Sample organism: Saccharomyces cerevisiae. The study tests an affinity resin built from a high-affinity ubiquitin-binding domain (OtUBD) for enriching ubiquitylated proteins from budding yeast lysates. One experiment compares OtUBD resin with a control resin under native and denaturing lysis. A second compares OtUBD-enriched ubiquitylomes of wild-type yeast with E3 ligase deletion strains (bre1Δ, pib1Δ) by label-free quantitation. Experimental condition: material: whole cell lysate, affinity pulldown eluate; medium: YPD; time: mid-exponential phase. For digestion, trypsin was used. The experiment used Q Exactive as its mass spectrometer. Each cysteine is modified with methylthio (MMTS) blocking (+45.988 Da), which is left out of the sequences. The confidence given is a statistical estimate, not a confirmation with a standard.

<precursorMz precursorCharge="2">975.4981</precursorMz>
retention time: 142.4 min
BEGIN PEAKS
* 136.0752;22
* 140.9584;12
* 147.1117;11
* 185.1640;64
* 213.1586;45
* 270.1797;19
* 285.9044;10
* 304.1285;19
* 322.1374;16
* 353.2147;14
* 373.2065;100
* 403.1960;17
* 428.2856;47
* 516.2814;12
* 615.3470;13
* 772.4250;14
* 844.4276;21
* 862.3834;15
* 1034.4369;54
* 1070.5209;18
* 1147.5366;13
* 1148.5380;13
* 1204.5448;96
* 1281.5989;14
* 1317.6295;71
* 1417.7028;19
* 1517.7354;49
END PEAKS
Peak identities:
147.1117: y1 +K
373.2065: y3 +PE
862.3834: y7
1034.4369: y9 +GD
1147.5366: y10 +L
1204.5448: y11 +G
1317.6295: y12 +L
1517.7354: y14 +TV
213.1586: b2 +LV
270.1797: b3 +G
516.2814: b5-H2O
615.3470: b6-H2O
185.1640: a2
304.1285: internal GYT-H2O
322.1374: internal GYT
136.0752: immonium Y
1148.5380: y10 isotope
Suggested sequence: LVGYTVLGLGDSESWPEK
P(correct): 0.99
Molecular formula: C89H136N20O29
Theoretical neutral mass: 1948.9782 Da
Precursor error: +1.8 ppm
Backbone bonds with an ion: 10 of 17
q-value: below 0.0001
From protein: S-adenosyl-L-methionine-dependent tRNA 4-demethylwyosine synthase (TYW1, Q08960)
Position in protein: 299-316
Organism: Saccharomyces cerevisiae
Residues whose order the peaks leave open: L1-V2, T5-V6, G10-D11, S12-W15, P16-E17